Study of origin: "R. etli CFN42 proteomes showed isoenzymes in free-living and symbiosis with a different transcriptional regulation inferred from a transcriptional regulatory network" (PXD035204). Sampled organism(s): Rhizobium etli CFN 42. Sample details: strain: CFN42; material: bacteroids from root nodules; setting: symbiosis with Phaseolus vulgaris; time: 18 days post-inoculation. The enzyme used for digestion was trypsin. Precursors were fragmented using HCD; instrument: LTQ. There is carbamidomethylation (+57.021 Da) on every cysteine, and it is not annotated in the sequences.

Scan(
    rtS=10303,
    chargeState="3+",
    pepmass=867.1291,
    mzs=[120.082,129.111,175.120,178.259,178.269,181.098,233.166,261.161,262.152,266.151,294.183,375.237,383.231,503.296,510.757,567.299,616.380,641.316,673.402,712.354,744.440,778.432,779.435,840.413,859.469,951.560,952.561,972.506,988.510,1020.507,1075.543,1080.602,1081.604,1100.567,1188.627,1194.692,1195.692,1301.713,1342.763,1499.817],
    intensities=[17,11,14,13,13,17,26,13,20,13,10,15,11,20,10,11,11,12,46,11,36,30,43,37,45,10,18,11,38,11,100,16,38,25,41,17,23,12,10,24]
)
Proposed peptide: FLPSVVEEAQPTLLSEDAGLQISR (prob. 0.99)
Monoisotopic mass: 2598.3541 Da | Precursor error: +4.4 ppm | Explained intensity: 60% | Cleavages seen: 15 of 23 | Taxon: Rhizobium etli | Observed mass: 2598.365 Da
Labelled peaks: y10 (1075.54) | y6 (673.40) | y8 (859.47) | y11 (1188.63) | y9 (988.51) | y7 (744.44) | a2 (233.17) | b10 (1100.57) | y14 (1499.82) | y2 (262.15) | y4 (503.30) | F immonium (120.08) | y3 (375.24) | y1 (175.12) | b2 (261.16) | y12 (1301.71) | internal-PSVVEE (641.32) | y5 (616.38) | internal-PSVV (383.23) | b9 (972.51)